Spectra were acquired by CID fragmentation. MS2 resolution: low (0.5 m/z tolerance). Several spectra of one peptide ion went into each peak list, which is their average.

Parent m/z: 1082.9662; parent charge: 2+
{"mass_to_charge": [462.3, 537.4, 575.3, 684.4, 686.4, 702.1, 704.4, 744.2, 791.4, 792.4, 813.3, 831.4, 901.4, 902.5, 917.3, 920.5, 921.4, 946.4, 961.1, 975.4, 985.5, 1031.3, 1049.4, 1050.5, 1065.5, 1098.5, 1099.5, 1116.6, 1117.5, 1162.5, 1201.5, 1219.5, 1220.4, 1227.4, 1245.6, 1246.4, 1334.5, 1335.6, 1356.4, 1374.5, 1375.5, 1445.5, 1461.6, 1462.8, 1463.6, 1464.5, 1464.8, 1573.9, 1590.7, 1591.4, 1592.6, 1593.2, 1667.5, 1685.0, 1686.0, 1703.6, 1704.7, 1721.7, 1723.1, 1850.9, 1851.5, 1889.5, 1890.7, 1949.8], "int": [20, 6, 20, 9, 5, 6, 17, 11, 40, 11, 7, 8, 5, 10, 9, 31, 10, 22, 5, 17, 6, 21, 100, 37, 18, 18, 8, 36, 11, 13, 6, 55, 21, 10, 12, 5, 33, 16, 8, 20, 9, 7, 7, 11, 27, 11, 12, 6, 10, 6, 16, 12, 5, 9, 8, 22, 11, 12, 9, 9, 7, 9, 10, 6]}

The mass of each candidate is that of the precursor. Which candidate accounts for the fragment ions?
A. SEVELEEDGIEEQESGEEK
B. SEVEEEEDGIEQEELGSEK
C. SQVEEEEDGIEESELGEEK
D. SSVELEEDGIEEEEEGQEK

Answer: C

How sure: firm, 99%
Matched peaks: y4 at 462.3, y5 at 575.3, b6-H2O at 684.4, y6-H2O at 686.4, b6 at 702.1, y6 at 704.4, y7 at 791.4, y7 13C at 792.4, b7-H2O at 813.3, b7 at 831.4, y8-H2O at 902.5, y8 at 920.5, y8 13C at 921.4, b8 at 946.4, y17^2 or a9 at 975.4, b9-H2O at 985.5, y9 at 1049.4, y9 13C at 1050.5, b10-H2O at 1098.5, b10 at 1116.6, b10 13C at 1117.5, y10 at 1162.5, y11-H2O at 1201.5, y11 at 1219.5, y11 13C at 1220.4, b11-H2O at 1227.4, b11 at 1245.6, b11 13C at 1246.4, y12 at 1334.5, y12 13C at 1335.6, b12-H2O at 1356.4, b12 at 1374.5, b12 13C at 1375.5, y13-H2O at 1445.5, b13 at 1461.6, y13 at 1463.6, y13 13C at 1464.5, b14 at 1590.7, y14 at 1592.6, b15 at 1703.6, b15 13C at 1704.7, y15 at 1721.7, y16 at 1850.9, y17 at 1949.8